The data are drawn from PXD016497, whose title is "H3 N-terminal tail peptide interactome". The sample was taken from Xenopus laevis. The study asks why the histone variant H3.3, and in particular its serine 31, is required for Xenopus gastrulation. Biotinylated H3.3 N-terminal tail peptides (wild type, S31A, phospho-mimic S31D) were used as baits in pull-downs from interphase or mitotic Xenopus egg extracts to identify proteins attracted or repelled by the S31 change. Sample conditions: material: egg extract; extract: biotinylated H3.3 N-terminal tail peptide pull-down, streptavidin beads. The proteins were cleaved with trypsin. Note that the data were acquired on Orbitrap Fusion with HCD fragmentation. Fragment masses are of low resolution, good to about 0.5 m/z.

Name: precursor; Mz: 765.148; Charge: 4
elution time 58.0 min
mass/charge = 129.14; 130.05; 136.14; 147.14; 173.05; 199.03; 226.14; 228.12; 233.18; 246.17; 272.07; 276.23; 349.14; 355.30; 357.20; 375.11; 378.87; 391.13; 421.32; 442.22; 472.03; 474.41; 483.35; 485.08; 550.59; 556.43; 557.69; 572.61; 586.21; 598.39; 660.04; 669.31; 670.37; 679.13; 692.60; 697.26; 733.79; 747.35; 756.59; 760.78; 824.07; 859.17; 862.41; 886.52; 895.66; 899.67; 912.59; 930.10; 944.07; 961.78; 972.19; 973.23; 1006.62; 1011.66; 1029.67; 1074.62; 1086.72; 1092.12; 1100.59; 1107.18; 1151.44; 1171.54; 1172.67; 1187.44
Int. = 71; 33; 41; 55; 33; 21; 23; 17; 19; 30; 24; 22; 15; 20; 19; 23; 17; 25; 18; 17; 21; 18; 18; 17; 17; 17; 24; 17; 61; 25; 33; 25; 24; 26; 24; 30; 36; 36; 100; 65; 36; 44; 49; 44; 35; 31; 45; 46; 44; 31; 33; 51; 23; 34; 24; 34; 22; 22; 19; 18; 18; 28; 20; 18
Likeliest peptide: DRVALSNMNLIDRKPYPEDENLVEVK
Posterior probability: 99%
Modifications: none | Calculated mass: 3056.5601 Da | Intensity explained: 34% | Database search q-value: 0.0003
Peaks accounted for:
147.14: y1
246.17: y2
375.11: y3
474.41: y4
1074.62: y9
1171.54: y10
272.07: b2
442.22: b4
756.59: b7
378.87: b7++
944.07: b16++
129.14: y1-H2O
357.20: y3-H2O
862.41: b15++ or b22+++
760.78: precursor-H2O++++
136.14: Imm-Y
1172.67: y10 M+1